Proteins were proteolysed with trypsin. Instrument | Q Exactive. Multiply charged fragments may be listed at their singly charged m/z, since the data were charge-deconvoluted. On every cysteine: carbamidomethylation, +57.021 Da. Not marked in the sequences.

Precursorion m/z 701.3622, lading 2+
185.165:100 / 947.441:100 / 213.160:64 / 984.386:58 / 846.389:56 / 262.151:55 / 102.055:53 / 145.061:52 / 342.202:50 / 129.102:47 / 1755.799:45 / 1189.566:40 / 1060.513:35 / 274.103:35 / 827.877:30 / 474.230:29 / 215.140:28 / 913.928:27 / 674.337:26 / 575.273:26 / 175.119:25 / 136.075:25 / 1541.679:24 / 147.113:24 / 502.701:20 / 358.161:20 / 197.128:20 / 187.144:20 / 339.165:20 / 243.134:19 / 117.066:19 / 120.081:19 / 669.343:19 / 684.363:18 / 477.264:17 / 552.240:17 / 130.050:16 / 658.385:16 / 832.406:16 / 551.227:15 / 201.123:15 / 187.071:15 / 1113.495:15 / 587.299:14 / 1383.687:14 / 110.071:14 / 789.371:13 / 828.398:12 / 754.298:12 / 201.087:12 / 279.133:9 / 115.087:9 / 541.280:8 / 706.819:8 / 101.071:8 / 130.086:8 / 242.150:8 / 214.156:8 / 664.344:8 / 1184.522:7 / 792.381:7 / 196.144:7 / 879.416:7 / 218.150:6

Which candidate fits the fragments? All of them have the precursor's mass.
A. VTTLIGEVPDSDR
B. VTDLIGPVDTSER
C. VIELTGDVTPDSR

Selected: C, VIELTGDVTPDSR. Matched b and y ions: 2 for A, 2 for B and 12 for C.

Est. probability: 99%
Fragment matches: imm. E = 102.055 | y1 = 175.119 | a2 = 185.165 | b2 = 213.160 | y2 = 262.151 | TGD internal = 274.103 | b3 = 342.202 | y4 = 474.230 | y5 = 575.273 | y6 = 674.337 | y7 = 789.371 | y8 = 846.389 | y9 = 947.441 | y10 = 1060.513 | y11 = 1189.566